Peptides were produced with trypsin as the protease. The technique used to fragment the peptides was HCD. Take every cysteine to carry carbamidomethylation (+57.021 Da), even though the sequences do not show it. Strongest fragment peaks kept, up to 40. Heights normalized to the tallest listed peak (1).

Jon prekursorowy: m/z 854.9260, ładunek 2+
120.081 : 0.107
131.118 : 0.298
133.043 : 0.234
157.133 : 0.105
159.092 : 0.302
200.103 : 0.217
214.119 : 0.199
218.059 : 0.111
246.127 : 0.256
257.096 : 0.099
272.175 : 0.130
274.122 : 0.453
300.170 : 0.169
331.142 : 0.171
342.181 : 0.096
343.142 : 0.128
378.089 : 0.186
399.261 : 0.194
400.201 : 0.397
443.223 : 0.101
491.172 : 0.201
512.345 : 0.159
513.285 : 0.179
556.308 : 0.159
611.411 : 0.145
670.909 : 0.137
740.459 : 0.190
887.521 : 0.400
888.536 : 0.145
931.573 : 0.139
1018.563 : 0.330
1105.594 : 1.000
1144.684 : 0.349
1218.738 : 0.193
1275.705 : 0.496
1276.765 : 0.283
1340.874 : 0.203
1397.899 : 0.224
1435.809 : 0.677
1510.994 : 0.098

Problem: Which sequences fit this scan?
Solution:
* LCCGLSMFEVILTR[Label:13C(6)15N(4)] 99%

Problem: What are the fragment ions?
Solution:
imm F: 120.08
imm C(cam): 133.04
internal CG: 218.06
a2: 246.13
b2: 274.12
internal CGL: 331.14
internal CCG: 378.09
y3: 399.26
b4: 491.17
y4: 512.35
y5: 611.41
y6: 740.46
y7: 887.52
y7 isotope: 888.54
y8: 1018.56
y9: 1105.59
y11: 1275.71

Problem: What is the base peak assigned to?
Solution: m/z 1105.594 is due to y9, that is, the last 9 residues (SMFEVILTR), charge 1+.